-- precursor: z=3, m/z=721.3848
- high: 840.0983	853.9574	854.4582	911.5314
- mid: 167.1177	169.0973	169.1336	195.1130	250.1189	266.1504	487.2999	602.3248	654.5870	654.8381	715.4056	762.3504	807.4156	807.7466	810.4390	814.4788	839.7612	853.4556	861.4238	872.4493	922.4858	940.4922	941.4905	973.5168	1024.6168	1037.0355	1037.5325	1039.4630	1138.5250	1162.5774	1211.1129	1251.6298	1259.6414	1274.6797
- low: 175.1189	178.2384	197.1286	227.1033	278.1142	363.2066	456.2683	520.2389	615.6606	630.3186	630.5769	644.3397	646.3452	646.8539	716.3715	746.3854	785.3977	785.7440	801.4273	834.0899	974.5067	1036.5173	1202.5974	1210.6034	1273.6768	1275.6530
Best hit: NYPEGHQAAAVLPVLDLAQR 90%
Modified residues: none
Molecular formula: C96H152N28O29
Calculated monoisotopic mass: 2161.1280 Da
Mass error: +2.1 ppm
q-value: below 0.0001
Neutral mass: 2161.133 Da
Peak annotations:
175.1189 → y1
487.2999 → y4
602.3248 → y5
715.4056 → y6
814.4788 → y7
911.5314 → y8
456.2683 → y8^2+
1024.6168 → y9
278.1142 → b2
1039.4630 → b10
520.2389 → b10^2+
1138.5250 → b11
1251.6298 → b12
250.1189 → a2

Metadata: Sample source (organism): Mus musculus. Sample details: strain: C57; material: sensorimotor cortex homogenate; treatment: monomeric alpha-synuclein (control); time: 3 months post-injection; extract: phosphopeptide enrichment (PolyMAC). The proteins were cleaved with trypsin. Acquired on Orbitrap Fusion Lumos with HCD.